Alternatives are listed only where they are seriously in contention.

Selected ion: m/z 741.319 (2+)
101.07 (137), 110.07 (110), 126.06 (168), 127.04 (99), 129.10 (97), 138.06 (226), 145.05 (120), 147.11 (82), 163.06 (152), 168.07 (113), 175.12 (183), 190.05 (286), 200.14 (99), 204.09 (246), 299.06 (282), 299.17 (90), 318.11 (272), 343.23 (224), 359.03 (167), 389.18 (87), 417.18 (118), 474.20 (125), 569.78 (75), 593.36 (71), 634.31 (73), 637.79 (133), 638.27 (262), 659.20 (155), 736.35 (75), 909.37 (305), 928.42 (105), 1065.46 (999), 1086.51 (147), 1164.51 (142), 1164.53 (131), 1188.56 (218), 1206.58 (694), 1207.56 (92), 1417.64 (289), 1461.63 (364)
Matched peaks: y1 at 175.12, y5 at 634.31, y7 at 909.37, y9 at 1065.46, y10 at 1164.53, b1 at 190.05, b2 at 318.11, b3 at 417.18, b4 at 474.20, y11-H2O++ at 637.79, a3 at 389.18, imm(Q) at 101.07
Proposed peptide: [Acetyl]-M[Oxidation]QVGVC[Carbamidomethyl]DDESKR, 0.99
Molecular formula: C57H96N18O24S2
Intensity explained: 36%
Bonds covered: 7 of 11
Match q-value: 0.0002
Protein's organism: Trypanosoma brucei
Measured neutral mass: 1480.623 Da
Order not shown by the fragments: C6-D7, D8-K11

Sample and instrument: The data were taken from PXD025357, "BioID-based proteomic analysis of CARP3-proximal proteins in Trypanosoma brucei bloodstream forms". Sample source (organism): Trypanosoma brucei. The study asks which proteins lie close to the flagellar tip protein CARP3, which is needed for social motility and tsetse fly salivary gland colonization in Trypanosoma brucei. Sample details: material: cells; time: bloodstream form. Proteins were digested with trypsin. Mass spectrometer: Q Exactive. The software merged each recognised isotope cluster into one peak at charge 1.